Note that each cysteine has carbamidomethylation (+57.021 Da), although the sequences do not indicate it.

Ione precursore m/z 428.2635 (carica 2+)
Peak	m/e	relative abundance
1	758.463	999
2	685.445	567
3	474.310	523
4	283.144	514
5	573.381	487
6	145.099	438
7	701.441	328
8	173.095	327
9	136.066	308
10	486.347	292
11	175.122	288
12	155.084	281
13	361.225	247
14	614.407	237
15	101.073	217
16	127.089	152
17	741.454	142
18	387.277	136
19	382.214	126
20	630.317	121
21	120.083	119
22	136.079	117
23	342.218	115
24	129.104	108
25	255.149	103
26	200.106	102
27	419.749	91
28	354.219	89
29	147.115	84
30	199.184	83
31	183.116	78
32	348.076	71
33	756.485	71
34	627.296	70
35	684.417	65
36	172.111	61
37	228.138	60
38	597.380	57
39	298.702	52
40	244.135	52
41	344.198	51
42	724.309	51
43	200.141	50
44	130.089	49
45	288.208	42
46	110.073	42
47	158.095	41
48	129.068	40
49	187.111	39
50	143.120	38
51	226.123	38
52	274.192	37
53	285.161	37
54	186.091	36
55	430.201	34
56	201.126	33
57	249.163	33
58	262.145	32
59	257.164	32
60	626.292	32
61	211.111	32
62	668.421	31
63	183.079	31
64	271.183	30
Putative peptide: NLGPLVSR (confidence 95%)
PTMs: none; Formula: C37H66N12O11; Monoisotopic mass: 854.4974 Da; Mass error: +17.6 ppm; Share of listed intensity explained: 18%; Bonds covered: 5 of 7; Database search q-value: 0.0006; Order taken from the database: N1-L2, V6-S7
Assignments: y(1)-17 158.095, y(1) 175.122, a(2) 200.141, b(2)-17 211.111, b(2) 228.138, a(3) 257.164, b(3) 285.161, y(3)-17 344.198, a(4) 354.219, y(3) 361.225, b(4) 382.214, parent-17(2+) 419.749, y(4) 474.310

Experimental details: Sample details: material: bacterial cells; medium: meat simulation medium; time: exponential growth phase. Proteins were digested with trypsin. Peptides were fragmented with HCD and the spectra were recorded on Q Exactive HF-X.